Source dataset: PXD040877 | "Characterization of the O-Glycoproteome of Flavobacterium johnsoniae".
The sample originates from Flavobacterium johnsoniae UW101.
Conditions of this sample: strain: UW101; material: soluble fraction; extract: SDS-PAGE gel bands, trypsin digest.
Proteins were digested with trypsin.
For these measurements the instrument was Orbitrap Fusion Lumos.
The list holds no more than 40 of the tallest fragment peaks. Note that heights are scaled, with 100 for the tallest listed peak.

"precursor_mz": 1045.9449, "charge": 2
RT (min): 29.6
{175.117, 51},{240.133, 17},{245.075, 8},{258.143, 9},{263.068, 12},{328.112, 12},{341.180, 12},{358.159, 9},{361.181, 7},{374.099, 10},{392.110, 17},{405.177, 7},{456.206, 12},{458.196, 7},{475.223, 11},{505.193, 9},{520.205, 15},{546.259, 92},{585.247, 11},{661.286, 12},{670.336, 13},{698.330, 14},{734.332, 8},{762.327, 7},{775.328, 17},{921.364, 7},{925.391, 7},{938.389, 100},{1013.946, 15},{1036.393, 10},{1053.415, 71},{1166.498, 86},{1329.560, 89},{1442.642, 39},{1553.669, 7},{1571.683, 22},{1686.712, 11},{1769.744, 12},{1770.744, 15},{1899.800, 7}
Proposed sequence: KEM[Oxidation]DELYLDYNDANADR
Probability correct: 99%
Molecular formula: C87H131N23O35S | Error: -7.0 ppm | Matched intensity: 96% | Protein: Probable ATP-binding protein YbiT (Fjoh_4550, A5FB71) | Species: Flavobacterium johnsoniae
Peak assignments:
{175.117, 51} y1,{240.133, 17} b2-H2O,{245.075, 8} internal-DE,{258.143, 9} b2,{263.068, 12} internal-M[Oxidation]D,{328.112, 12} n/a,{341.180, 12} b3-CH4SO,{358.159, 9} internal-DEL,{361.181, 7} y3,{374.099, 10} internal-EM[Oxidation]D-H2O,{392.110, 17} internal-EM[Oxidation]D,{405.177, 7} b3,{456.206, 12} b4-CH4SO,{458.196, 7} y4-NH3,{475.223, 11} y4,{505.193, 9} internal-M[Oxidation]DEL,{520.205, 15} b4,{546.259, 92} y5,{585.247, 11} b5-CH4SO,{661.286, 12} y6,{670.336, 13} n/a,{698.330, 14} b6-CH4SO,{734.332, 8} a6,{762.327, 7} b6,{775.328, 17} y7,{921.364, 7} y8-NH3,{925.391, 7} b7,{938.389, 100} y8,{1013.946, 15} precursor-CH4SO^2+,{1036.393, 10} y9-NH3,{1053.415, 71} y9,{1166.498, 86} y10,{1329.560, 89} y11,{1442.642, 39} y12,{1553.669, 7} y13-H2O,{1571.683, 22} y13,{1686.712, 11} y14,{1769.744, 12} y15-CH4SO,{1770.744, 15} y15-CH4SO 13C,{1899.800, 7} n/a